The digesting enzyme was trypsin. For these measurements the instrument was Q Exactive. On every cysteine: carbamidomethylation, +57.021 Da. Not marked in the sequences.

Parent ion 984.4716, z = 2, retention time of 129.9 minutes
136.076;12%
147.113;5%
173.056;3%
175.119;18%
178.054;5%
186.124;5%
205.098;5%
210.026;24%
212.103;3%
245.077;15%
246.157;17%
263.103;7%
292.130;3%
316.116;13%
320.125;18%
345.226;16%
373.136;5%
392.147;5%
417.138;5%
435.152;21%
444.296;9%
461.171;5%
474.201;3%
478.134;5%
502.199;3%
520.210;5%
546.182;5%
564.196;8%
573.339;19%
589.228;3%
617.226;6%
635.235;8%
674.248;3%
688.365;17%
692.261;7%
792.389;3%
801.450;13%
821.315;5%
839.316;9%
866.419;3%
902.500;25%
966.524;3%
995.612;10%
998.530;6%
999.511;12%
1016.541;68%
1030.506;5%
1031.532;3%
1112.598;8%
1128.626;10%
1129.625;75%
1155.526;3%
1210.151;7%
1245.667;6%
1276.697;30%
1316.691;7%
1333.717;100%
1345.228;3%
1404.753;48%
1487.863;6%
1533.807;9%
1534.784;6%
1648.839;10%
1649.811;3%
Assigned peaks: {"y1 +R": 175.119, "y2 +A": 246.157, "y3 +V": 345.226, "y4 +V": 444.296, "y5 +E": 573.339, "y6 +D": 688.365, "y7 +L": 801.450, "y8 +T": 902.500, "y9 +N": 1016.541, "y10 +L": 1129.625, "y11 +F": 1276.697, "y12 +G": 1333.717, "y13 +A": 1404.753, "y14 +E": 1533.807, "y15 +D": 1648.839, "b2 +DG": 173.056, "b3 +F": 320.125, "b4 +D": 435.152, "b5 +E": 564.196, "b6 +A": 635.235, "b7 +G": 692.261, "y9-H2O": 998.530, "y9-NH3": 999.511, "y10-NH3": 1112.598, "y12-NH3": 1316.691, "b4-H2O": 417.138, "b5-H2O": 546.182, "b6-H2O": 617.226, "b7-H2O": 674.248, "b8-H2O": 821.315, "a3": 292.130, "int. GF": 205.098, "int. DE": 245.077, "int. FD": 263.103, "int. DEA": 316.116, "int. DEAG": 373.136, "int. FDE": 392.147}
Best candidate: DGFDEAGFLNTLDEVVAR (prob. 99%)
Chemical formula: C86H130N22O31; Mass error: +0.7 ppm; Explained intensity: 81%; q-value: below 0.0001; Observed mass: 1966.929 Da; Order not fixed by the main ion series: D1-G2